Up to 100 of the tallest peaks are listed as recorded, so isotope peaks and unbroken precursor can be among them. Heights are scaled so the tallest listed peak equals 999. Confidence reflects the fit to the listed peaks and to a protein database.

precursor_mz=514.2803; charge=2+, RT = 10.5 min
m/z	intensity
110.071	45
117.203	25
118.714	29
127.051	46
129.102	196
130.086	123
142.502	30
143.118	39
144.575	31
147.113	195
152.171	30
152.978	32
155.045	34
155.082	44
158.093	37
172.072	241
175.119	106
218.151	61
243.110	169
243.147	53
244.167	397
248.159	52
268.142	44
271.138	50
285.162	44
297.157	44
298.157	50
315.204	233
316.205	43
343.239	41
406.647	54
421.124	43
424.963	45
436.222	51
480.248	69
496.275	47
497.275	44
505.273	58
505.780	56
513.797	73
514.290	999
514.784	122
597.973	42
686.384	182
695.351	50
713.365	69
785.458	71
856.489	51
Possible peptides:
1. GNAVNKEPAK	very high, 99%
Molecular formula: C43H74N14O15 | Intensity explained: 39% | Cleavages seen: 6 of 9 | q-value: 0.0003 | Measured neutral mass: 1026.546 Da | Order taken from the database: G1-N2, N5-E7
Assignments:
m/z 147.113: y1
m/z 218.151: y2
m/z 315.204: y3
m/z 686.384: y6
m/z 785.458: y7
m/z 856.489: y8
m/z 172.072: b2
m/z 243.110: b3
m/z 713.365: b7
m/z 129.102: y1-18
m/z 130.086: y1-17
m/z 155.045: b2-17
m/z 695.351: b7-18
m/z 505.273: p-18^2+
m/z 243.147: int NK
m/z 316.205: y3 13C

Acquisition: The sample was taken from Drosophila melanogaster. The sample: strain: Schneider 2 (S2) cells; material: cultured cells; medium: Sf-900II serum-free medium. The protease here was trypsin.